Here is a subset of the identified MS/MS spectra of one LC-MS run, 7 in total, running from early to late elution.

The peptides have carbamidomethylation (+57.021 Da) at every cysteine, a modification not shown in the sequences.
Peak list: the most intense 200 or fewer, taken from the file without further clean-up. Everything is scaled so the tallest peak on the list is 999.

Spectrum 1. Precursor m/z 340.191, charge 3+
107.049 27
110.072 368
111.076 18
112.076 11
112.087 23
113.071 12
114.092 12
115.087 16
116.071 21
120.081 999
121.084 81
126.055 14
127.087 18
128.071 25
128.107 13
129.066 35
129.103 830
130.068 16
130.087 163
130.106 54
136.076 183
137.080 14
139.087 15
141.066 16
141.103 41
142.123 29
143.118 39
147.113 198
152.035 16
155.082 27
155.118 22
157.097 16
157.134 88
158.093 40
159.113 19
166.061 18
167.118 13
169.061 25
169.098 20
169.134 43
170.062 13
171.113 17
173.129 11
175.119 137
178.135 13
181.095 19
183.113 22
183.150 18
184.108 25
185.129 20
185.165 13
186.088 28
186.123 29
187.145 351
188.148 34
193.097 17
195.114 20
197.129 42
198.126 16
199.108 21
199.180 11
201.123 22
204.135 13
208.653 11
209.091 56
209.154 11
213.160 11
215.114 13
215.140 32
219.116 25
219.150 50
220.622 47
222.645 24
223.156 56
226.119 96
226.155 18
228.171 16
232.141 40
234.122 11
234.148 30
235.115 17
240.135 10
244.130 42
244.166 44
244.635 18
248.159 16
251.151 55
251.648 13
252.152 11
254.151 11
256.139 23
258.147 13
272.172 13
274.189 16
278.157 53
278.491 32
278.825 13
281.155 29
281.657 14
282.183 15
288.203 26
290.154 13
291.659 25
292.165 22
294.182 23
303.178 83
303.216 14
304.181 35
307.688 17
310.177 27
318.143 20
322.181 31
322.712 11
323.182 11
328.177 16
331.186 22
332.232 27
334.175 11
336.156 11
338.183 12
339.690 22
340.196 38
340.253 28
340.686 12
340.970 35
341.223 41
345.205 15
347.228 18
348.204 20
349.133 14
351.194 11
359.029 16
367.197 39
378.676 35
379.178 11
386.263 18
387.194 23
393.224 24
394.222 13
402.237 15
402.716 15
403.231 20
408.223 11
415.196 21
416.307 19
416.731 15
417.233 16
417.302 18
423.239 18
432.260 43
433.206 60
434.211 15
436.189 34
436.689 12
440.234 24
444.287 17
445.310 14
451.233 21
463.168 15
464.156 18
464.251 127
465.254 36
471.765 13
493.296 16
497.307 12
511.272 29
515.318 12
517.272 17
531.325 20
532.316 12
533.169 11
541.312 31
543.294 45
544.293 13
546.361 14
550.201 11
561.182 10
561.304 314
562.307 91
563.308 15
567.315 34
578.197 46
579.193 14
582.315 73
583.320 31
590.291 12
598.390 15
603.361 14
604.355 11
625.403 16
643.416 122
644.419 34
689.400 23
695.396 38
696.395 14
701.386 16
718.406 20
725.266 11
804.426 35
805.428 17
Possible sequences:
#1 TIDKPPGYK [0.99]
Bond coverage: 7 of 8 | Order not fixed by the main ion series: T1-I2
Fragment annotation: 129.103 y(1)-18, 130.087 y(1)-17, 130.106 y(1)-18 13C, 136.076 immonium Y, 137.080 immonium Y 13C, 147.113 y(1), 187.145 a(2), 188.148 a(2) 13C, 197.129 b(2)-18, 215.140 b(2), 281.155 y(5)^2, 281.657 y(5)^2 13C, 292.165 y(2)-18, 310.177 y(2), 318.143 internal PGY, 345.205 y(6)^2, 367.197 y(3), 402.716 y(7)^2, 415.196 internal PPGY, 464.251 y(4), 465.254 y(4) 13C, 561.304 y(5), 562.307 y(5) 13C, 563.308 y(5) 13C2, 689.400 y(6), 804.426 y(7), 805.428 y(7) 13C

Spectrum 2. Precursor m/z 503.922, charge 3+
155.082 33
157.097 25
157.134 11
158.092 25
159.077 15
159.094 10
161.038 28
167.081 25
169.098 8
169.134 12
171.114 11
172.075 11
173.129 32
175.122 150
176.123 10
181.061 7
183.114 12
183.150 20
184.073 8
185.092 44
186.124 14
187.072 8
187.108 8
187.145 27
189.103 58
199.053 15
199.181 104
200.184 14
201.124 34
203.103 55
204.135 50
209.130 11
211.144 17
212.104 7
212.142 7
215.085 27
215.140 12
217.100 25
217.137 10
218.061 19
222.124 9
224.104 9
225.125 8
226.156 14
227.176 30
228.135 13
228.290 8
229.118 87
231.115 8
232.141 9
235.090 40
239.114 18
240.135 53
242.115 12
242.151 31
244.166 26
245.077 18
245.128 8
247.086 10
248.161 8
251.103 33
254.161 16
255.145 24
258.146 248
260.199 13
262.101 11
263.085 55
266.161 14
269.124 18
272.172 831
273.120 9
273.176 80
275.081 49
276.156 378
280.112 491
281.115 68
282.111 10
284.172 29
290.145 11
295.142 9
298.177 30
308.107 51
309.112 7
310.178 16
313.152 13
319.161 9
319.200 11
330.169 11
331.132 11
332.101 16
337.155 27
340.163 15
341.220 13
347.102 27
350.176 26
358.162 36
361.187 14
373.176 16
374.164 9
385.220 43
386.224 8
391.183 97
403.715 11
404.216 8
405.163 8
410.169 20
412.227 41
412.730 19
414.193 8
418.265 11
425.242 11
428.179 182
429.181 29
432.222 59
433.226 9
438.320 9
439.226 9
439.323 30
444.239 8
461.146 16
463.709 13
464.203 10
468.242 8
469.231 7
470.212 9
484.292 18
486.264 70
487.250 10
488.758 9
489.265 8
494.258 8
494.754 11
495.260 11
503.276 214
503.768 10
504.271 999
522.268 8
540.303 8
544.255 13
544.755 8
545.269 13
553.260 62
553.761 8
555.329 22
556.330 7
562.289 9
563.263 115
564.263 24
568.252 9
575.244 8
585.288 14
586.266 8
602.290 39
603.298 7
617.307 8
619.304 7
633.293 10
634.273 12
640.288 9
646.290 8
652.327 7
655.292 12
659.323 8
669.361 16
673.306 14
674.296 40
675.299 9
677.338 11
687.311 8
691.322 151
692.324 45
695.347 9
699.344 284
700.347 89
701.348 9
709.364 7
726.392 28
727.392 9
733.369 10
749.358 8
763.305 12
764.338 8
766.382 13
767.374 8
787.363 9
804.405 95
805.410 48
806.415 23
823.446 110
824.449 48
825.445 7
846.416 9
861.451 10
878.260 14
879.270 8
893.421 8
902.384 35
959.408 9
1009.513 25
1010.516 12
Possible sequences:
#1 LLNCGEPGNAVTHK [0.90]
Bond coverage: 10 of 13 | Order not fixed by the main ion series: G5-E6, H13-K14
Fragment annotation: 199.181 a(2), 200.184 a(2) 13C, 227.176 b(2), 266.161 y(2)-18, 284.172 y(2), 341.220 b(3), 385.220 y(3), 386.224 y(3) 13C, 403.715 y(8)-17^2, 404.216 y(8)-17^2 13C, 412.227 y(8)^2, 412.730 y(8)^2 13C, 468.242 y(9)-17^2, 484.292 y(4), 555.329 y(5), 556.330 y(5) 13C, 633.293 y(12)-18^2, 659.323 a(6), 669.361 y(6), 687.311 b(6), 709.364 y(7)-17, 726.392 y(7), 727.392 y(7) 13C, 823.446 y(8), 824.449 y(8) 13C, 825.445 y(8) 13C2, 1009.513 y(10), 1010.516 y(10) 13C

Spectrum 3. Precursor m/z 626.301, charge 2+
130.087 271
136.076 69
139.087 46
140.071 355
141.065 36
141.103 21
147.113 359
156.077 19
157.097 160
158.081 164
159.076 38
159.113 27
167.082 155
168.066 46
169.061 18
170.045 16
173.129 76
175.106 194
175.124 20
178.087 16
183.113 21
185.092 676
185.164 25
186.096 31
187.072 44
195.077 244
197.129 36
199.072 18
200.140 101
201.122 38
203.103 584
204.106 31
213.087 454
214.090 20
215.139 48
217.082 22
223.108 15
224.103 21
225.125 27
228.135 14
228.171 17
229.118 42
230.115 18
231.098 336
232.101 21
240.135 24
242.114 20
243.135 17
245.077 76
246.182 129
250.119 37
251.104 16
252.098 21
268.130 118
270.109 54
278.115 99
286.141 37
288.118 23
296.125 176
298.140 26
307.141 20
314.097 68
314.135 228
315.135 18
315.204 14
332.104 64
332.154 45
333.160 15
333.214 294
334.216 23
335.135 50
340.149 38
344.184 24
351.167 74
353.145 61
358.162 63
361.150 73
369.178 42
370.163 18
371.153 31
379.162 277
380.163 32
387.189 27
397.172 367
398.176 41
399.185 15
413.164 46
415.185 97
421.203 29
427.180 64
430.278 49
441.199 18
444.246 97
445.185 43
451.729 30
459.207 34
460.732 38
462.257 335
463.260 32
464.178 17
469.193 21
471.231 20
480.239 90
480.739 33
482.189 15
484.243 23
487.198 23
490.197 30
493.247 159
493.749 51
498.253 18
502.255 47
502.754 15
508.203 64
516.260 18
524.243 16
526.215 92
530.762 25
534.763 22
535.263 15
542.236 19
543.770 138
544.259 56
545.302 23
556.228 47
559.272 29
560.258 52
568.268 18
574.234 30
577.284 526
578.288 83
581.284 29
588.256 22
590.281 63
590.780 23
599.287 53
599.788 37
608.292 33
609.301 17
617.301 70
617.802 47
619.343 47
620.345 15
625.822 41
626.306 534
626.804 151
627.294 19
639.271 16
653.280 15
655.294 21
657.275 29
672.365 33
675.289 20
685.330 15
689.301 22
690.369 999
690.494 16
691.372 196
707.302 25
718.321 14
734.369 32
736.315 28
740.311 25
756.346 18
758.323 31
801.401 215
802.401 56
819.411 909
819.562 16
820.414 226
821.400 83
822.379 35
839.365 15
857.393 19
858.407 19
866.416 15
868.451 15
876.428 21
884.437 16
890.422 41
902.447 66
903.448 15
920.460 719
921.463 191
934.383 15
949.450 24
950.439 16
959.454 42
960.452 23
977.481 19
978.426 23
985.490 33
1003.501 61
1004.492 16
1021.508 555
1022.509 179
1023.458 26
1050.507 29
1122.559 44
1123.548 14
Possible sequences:
#1 ETTTELDESVK [0.99]
Bond coverage: 10 of 10 | Order not fixed by the main ion series: none
Fragment annotation: 130.087 y(1)-17, 147.113 y(1), 199.072 internal ES-18, 201.122 internal LD-28, 203.103 a(2), 204.106 a(2) 13C, 213.087 b(2)-18, 214.090 b(2)-18 13C, 215.139 internal EL-28, 217.082 internal ES, 225.125 internal EL-18, 228.171 y(2)-18, 229.118 internal LD, 231.098 b(2), 232.101 b(2) 13C, 243.135 internal EL, 245.077 internal DE, 246.182 y(2), 314.135 b(3)-18, 315.135 b(3)-18 13C, 315.204 y(3)-18, 333.214 y(3), 334.216 y(3) 13C, 340.149 internal ELD-18, 344.184 internal TEL, 358.162 internal ELD, 415.185 b(4)-18, 444.246 y(4)-18, 451.729 y(8)-18^2, 459.207 internal TELD, 460.732 y(8)^2, 462.257 y(4), 463.260 y(4) 13C, 502.255 y(9)-18^2, 502.754 y(9)-18^2 13C, 559.272 y(5)-18, 560.258 y(5)-17, 577.284 y(5), 578.288 y(5) 13C, 617.301 precursor-18^2, 617.802 precursor-18^2 13C, 626.306 precursor^2, 626.804 precursor^2 13C, 690.369 y(6), 691.372 y(6) 13C, 801.401 y(7)-18, 802.401 y(7)-18 13C, 819.411 y(7), 820.414 y(7) 13C, 902.447 y(8)-18, 903.448 y(8)-18 13C, 920.460 y(8), 921.463 y(8) 13C, 1003.501 y(9)-18, 1021.508 y(9), 1022.509 y(9) 13C, 1122.559 y(10)

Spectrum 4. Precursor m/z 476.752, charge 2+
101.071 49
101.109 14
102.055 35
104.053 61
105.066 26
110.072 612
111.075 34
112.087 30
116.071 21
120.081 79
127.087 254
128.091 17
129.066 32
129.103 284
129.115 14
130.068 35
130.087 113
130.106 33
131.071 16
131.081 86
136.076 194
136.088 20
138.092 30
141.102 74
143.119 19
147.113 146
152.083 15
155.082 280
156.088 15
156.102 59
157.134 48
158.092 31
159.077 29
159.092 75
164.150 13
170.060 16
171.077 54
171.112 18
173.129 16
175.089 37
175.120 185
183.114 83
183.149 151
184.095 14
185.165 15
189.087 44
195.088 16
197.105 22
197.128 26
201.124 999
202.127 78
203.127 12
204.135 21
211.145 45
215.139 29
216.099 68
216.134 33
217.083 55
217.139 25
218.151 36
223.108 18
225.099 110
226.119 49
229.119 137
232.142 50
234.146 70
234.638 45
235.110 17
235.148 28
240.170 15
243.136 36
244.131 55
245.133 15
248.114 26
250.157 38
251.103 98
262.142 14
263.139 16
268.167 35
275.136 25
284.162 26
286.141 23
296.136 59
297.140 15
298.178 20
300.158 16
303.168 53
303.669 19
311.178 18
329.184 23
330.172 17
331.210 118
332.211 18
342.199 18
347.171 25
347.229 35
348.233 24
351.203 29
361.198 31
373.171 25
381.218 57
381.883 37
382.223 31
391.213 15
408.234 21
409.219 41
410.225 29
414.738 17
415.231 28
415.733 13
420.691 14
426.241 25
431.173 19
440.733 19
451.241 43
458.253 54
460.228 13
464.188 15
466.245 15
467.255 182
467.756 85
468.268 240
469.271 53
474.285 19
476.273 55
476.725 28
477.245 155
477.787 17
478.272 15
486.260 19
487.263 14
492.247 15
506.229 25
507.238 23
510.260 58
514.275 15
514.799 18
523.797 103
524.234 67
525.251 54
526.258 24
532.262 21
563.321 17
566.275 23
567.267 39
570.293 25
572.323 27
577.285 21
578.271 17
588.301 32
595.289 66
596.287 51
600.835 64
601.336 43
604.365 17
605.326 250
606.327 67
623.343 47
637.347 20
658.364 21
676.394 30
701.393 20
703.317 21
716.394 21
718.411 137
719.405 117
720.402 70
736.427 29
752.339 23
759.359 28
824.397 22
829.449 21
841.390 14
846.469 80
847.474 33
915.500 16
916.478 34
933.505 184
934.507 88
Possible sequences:
#1 TDLIEYAK [0.99]
Bond coverage: 6 of 7 | Order not fixed by the main ion series: T1-D2
Fragment annotation: 101.109 immonium K, 102.055 immonium E, 129.103 y(1)-18, 130.087 y(1)-17, 136.076 immonium Y, 147.113 y(1), 189.087 a(2), 201.124 y(2)-17, 202.127 y(2)-17 13C, 217.083 b(2), 218.151 y(2), 303.168 y(5)-18^2, 303.669 y(5)-18^2 13C, 381.218 y(3), 382.223 y(3) 13C, 492.247 y(4)-18, 510.260 y(4), 623.343 y(5), 718.411 y(6)-18, 719.405 y(6)-17, 720.402 y(6)-17 13C, 736.427 y(6)

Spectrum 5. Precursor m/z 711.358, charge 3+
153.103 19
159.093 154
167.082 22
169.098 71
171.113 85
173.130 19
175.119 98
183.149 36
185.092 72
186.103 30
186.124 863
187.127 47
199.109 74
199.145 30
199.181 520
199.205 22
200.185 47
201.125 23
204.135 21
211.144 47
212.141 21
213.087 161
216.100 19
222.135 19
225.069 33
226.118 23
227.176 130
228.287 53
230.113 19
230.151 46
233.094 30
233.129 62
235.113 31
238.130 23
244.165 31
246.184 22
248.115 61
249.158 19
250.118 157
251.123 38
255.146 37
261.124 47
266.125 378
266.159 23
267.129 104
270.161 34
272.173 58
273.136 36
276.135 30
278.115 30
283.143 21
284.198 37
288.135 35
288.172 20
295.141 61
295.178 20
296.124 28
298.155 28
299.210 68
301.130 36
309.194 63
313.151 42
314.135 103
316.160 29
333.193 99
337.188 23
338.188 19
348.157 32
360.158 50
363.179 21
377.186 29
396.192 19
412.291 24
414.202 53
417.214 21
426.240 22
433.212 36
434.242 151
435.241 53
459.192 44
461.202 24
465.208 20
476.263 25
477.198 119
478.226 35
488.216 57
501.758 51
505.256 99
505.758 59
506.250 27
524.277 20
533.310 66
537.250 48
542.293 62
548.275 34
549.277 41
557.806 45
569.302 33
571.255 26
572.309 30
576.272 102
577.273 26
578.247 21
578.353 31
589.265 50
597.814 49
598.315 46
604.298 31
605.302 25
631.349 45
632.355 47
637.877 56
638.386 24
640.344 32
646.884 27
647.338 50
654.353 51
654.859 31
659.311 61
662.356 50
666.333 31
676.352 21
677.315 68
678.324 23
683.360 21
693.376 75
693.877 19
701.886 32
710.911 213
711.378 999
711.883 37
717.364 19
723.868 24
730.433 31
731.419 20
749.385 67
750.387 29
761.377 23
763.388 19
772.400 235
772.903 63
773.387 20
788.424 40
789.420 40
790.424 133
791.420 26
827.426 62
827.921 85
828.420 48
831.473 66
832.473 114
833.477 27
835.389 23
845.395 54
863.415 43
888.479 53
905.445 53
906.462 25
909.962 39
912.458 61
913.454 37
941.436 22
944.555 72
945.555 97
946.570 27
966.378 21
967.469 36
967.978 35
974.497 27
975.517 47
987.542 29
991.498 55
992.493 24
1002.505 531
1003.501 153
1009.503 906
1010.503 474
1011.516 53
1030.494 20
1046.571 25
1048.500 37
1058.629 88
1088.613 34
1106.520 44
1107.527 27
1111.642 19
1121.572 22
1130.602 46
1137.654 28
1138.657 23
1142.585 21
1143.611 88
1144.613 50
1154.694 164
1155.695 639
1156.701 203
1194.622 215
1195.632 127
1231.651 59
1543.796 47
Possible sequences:
#1 TPDFQPSQTKPDQLNYPR [0.90]
Bond coverage: 14 of 17 | Order not fixed by the main ion series: T1-P2, S7-Q8, N15-Y16
Fragment annotation: 171.113 a(2), 175.119 y(1), 199.109 b(2), 255.146 y(2)-17, 272.173 y(2), 296.124 b(3)-18, 314.135 b(3), 433.212 a(4), 461.202 b(4), 501.758 y(8)^2, 549.277 y(4), 571.255 b(5)-18, 589.265 b(5), 662.356 y(5), 723.868 y(12)^2, 763.388 y(13)-18^2, 772.400 y(13)^2, 772.903 y(13)^2 13C, 773.387 y(6)-17, 790.424 y(6), 791.420 y(6) 13C, 827.426 y(14)-18^2, 827.921 y(14)-17^2, 828.420 y(14)-17^2 13C, 905.445 y(7), 909.962 y(15)^2, 967.469 y(16)^2, 967.978 y(16)^2 13C, 1002.505 y(8), 1003.501 y(8) 13C, 1130.602 y(9), 1231.651 y(10), 1543.796 y(13)

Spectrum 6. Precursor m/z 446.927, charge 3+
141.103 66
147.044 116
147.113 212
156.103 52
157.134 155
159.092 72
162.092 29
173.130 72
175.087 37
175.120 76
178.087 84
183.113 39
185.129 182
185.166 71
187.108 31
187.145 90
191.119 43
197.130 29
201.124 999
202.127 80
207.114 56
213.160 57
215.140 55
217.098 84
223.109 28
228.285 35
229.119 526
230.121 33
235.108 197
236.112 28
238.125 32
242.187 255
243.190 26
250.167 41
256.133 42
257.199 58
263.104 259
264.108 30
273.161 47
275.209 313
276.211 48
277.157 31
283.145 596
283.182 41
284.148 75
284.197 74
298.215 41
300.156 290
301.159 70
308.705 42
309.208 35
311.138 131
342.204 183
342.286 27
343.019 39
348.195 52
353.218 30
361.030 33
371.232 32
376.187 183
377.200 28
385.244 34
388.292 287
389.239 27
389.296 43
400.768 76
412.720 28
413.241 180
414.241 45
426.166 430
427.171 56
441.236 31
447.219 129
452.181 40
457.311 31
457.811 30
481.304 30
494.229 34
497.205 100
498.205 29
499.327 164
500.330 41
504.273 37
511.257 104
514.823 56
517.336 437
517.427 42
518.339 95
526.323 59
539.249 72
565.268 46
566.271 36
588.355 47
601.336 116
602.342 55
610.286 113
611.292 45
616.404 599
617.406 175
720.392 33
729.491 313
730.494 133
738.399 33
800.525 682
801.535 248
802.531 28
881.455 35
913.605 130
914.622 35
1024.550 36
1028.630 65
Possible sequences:
#1 YFDIALVELKK [0.99]
Bond coverage: 10 of 10 | Order not fixed by the main ion series: none
Fragment annotation: 147.113 y(1), 157.134 internal IA-28, 185.129 internal IA, 185.166 internal LV-28, 201.124 internal DI-28, 202.127 internal DI-28 13C, 213.160 internal LV, 229.119 internal DI, 230.121 internal DI 13C, 235.108 internal FD-28, 236.112 internal FD-28 13C, 242.187 internal LK, 243.190 internal LK 13C, 250.167 y(4)-18^2, 257.199 y(2)-18, 263.104 internal FD, 264.108 internal FD 13C, 275.209 y(2), 276.211 y(2) 13C, 283.145 a(2), 284.148 a(2) 13C, 284.197 internal ALV, 298.215 internal IAL, 300.156 internal DIA, 301.159 internal DIA 13C, 308.705 y(5)^2, 311.138 b(2), 342.204 internal LVE, 353.218 internal ELK-18, 371.232 internal ELK, 376.187 internal FDI, 388.292 y(3), 389.296 y(3) 13C, 400.768 y(7)^2, 413.241 internal DIAL, 414.241 internal DIAL 13C, 426.166 b(3), 427.171 b(3) 13C, 457.311 y(8)^2, 457.811 y(8)^2 13C, 499.327 y(4)-18, 500.330 y(4)-18 13C, 511.257 a(4), 514.823 y(9)^2, 517.336 y(4), 518.339 y(4) 13C, 539.249 b(4), 588.355 y(10)^2, 610.286 b(5), 611.292 b(5) 13C, 616.404 y(5), 617.406 y(5) 13C, 729.491 y(6), 730.494 y(6) 13C, 800.525 y(7), 801.535 y(7) 13C, 802.531 y(7) 13C2, 913.605 y(8), 1028.630 y(9)

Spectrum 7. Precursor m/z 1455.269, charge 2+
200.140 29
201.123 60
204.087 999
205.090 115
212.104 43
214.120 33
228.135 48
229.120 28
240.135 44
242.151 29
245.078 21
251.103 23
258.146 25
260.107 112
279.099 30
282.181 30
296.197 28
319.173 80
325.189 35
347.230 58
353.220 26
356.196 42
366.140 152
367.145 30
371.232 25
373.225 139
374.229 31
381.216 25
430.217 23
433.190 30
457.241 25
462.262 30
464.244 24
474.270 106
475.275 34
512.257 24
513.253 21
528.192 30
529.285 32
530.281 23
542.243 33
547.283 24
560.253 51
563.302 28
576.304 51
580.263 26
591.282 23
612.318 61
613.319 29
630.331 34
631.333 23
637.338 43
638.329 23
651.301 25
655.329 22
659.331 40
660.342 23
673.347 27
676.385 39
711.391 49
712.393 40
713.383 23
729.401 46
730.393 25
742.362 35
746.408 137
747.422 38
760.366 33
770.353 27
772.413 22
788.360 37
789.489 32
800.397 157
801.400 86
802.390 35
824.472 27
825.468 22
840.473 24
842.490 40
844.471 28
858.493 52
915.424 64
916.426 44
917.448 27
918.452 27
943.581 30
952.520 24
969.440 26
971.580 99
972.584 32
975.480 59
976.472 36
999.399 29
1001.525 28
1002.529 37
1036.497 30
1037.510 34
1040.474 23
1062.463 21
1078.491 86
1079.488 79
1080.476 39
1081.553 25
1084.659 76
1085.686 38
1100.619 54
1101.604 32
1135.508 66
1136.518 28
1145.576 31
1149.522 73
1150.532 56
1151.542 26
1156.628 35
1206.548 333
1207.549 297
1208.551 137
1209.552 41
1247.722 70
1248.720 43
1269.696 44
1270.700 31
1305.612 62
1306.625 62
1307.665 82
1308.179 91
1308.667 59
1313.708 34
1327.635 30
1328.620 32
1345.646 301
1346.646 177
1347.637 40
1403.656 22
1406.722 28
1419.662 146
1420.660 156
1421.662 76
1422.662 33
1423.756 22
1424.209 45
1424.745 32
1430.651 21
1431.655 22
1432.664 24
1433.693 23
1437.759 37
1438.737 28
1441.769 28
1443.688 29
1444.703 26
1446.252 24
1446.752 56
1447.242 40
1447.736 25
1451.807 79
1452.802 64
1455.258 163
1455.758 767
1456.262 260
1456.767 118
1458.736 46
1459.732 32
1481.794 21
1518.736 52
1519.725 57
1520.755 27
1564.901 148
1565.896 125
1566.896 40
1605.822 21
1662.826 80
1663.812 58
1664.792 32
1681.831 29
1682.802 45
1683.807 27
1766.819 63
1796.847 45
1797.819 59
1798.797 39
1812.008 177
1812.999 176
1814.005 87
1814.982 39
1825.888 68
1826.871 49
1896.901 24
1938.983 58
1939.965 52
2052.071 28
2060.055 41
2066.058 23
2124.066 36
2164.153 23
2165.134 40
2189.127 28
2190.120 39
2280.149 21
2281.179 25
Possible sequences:
#1 VPVPNLTHLLYGFIPICGGDGINDSLK [0.99]
Bond coverage: 16 of 26 | Order not fixed by the main ion series: V1-V3, P4-L6, P15-I16, G18-D20, G21-I22, S25-K27
Fragment annotation: 296.197 b(3), 325.189 internal PNL, 347.230 y(3), 462.262 y(4), 576.304 y(5), 676.385 internal PNLTHL, 746.408 y(7), 840.473 b(8)-18, 858.493 b(8), 943.581 a(9), 971.580 b(9), 972.584 b(9) 13C, 975.480 y(10), 1084.659 b(10), 1135.508 y(11), 1136.518 y(11) 13C, 1145.576 y(21)^2, 1247.722 b(11), 1248.720 b(11) 13C, 1307.665 y(24)^2, 1327.635 y(13)-18, 1328.620 y(13)-17, 1345.646 y(13), 1346.646 y(13) 13C, 1446.252 precursor-18^2, 1446.752 precursor-17^2, 1447.242 precursor-17^2 13C, 1447.736 precursor-17^2 13C2, 1451.807 b(13), 1452.802 b(13) 13C, 1458.736 y(14), 1459.732 y(14) 13C, 1564.901 b(14), 1565.896 b(14) 13C, 1566.896 b(14) 13C2, 1605.822 y(15), 1662.826 y(16), 1825.888 y(17), 1938.983 y(18), 2052.071 y(19), 2164.153 b(20), 2189.127 y(20), 2190.120 y(20) 13C

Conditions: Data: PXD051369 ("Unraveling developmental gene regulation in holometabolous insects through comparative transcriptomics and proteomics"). The origin of the sample is Bombyx mori. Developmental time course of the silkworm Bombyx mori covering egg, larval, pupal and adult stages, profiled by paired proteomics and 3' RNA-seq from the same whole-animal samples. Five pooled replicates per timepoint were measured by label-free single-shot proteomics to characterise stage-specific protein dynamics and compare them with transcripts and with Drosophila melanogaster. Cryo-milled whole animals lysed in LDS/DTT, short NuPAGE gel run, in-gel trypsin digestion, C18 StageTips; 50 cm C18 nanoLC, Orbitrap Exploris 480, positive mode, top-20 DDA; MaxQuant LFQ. The sample: material: whole animal; time: pupa, day 3 post-pupation; stage: pupa. Enzyme: trypsin. Setup: Orbitrap Exploris 480, HCD.